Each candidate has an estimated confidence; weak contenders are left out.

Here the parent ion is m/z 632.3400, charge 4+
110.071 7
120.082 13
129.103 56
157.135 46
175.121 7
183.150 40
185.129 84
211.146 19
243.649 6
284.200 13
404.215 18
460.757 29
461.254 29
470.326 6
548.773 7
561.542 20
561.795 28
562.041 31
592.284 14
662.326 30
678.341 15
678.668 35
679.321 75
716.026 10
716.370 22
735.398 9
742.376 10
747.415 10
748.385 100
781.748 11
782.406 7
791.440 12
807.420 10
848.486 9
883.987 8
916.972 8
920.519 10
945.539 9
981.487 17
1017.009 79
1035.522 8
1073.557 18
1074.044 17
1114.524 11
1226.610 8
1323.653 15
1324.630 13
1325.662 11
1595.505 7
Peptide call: ALVPLAEMYRYAIDLKSMTQGR, probability 99%
PTMs: none
Monoisotopic mass: 2525.3134 Da
Mass error: +6.9 ppm
Explained intensity: 68%
Backbone bonds with an ion: 13 of 21
Stretches of unproven order: A1-L2, M8-I13, T19-G21
Peak annotations: {"748.385": "y19(3+)", "185.129": "b2", "1017.009": "y17(2+)", "679.321": "y6", "157.135": "a2", "183.150": "internal PL-CO", "562.041": "y19(4+) 13C2", "461.254": "y4", "460.757": "y8(2+)", "561.795": "y19(4+) 13C", "561.542": "y19(4+)", "211.146": "internal PL", "1073.557": "y18(2+)", "404.215": "y7(2+)", "981.487": "y16(2+)", "678.341": "y17(3+)", "592.284": "y5", "284.200": "b3", "807.420": "y7", "920.519": "y8", "716.026": "y18(3+)", "916.972": "y15(2+)", "1035.522": "y9", "175.121": "y1"}

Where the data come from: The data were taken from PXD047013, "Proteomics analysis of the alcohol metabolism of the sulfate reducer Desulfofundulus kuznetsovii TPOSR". Sample: Desulfofundulus sp. TPOSR. Sample conditions: strain: TPOSR (DSM 110707); genome: GCF_011393055.1; material: cells; treatment: lactate (20 mM) as electron donor; time: mid-exponential phase. Protein cleavage by trypsin. Setup: Orbitrap Exploris 480, HCD.